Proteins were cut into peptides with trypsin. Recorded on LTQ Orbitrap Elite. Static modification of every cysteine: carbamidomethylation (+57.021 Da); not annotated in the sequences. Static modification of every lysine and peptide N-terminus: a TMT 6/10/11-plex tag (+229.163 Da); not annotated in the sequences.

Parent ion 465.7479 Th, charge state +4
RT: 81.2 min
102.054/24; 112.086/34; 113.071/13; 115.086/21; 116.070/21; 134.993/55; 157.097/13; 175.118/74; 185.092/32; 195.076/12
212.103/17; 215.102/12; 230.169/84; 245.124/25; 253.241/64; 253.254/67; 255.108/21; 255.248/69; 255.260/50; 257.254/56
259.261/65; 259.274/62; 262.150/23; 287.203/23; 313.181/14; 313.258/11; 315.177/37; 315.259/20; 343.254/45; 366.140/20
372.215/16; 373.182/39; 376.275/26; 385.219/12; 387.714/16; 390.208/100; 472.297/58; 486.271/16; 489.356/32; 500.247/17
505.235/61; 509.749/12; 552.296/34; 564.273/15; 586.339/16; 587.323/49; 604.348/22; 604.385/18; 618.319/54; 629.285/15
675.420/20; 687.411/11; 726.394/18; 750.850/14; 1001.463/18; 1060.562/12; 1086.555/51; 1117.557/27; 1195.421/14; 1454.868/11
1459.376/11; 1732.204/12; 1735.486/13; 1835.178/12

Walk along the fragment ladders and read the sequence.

The 4+ precursor ion, m/z 465.7479, has neutral mass 1858.962 Da.

The y ladder begins at 19.018 (water plus a proton) and is read from the C-terminus:
y1 175.118: +156.100 = R
y2 262.150: +87.032 = S
y3 390.208: +128.058 = Q
y4 505.235: +115.027 = D
y5 618.319: +113.084 = L/I
y 1117.557: +499.238 = a gap, left open
Taking the last y ion from MH+ leaves 742.41 = a gap, left open

Starting from a proton (1.007), the b series reads from the N-terminus:
b1 343.254: +342.247 = L/I with the terminal +229.16
b2 472.297: +129.043 = E
b3 587.323: +115.026 = D
b 1086.555: +499.232 = a gap, left open

Given the precursor mass, the b ion at 587.323 and the y ion at 1117.557 break bonds that are 156.10 apart: R
Given the precursor mass, the b ion at 1086.555 and the y ion at 1117.557 break bonds that are 343.13 apart: a gap, left open
Given the precursor mass, the b ion at 1086.555 and the y ion at 618.319 break bonds that are 156.10 apart: R

What the steps support is LEDR<343.13>RLDQSR; they leave the rest open. Mass does not tell L from I, so L stands for either.

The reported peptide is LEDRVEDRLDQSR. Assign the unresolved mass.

Gap 343.13 -> VED (343.138)
Its calculated mass is 1858.970 Da, and the precursor gives 1858.962.

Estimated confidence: high, 99%
Interpreted peaks: 102.054 (imm. E); 112.086 (imm. R-17); 175.118 (y1); 230.169 (cleaved tag); 245.124 (y2-17); 262.150 (y2); 315.259 (a1); 343.254 (b1); 372.215 (b4^2); 373.182 (y3-17); 385.219 (internal-RVE); 387.714 (y6^2); 390.208 (y3); 472.297 (b2); 486.271 (b6^2); 500.247 (internal-EDRV); 505.235 (y4); 509.749 (y8^2); 587.323 (b3); 618.319 (y5); 726.394 (b4-17); 750.850 (y12-17^2); 1001.463 (y8-17); 1086.555 (b7); 1117.557 (y9)